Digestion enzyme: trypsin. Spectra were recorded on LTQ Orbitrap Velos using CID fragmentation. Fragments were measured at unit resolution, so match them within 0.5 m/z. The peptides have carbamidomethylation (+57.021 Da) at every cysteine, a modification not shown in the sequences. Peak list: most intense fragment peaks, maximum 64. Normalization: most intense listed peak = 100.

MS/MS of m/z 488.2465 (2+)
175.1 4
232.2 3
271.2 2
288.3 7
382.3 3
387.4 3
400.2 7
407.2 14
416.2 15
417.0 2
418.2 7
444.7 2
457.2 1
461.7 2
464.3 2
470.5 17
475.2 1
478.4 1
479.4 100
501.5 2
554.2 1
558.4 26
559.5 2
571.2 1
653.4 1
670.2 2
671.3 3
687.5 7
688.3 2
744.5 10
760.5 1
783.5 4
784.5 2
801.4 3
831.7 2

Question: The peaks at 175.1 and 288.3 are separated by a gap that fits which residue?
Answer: Observed 113.2, residue mass 113.1, matched to leucine or isoleucine (L/I).

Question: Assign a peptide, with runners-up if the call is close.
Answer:
* SGSGEGNVLR - 0.99

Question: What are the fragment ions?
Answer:
  175.1 y1
  232.2 b3
  288.3 y2
  387.4 y3
  400.2 b5-H2O
  407.2 y8-H2O²⁺
  416.2 y8²⁺
  418.2 b5
  479.4 precursor-H2O²⁺
  501.5 y4
  558.4 y5
  559.5 y5 M+1
  671.3 b8-NH3
  687.5 y6
  744.5 y7
  783.5 b9-H2O
  801.4 b9
  831.7 y8

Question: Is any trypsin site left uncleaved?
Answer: Missed sites: 0.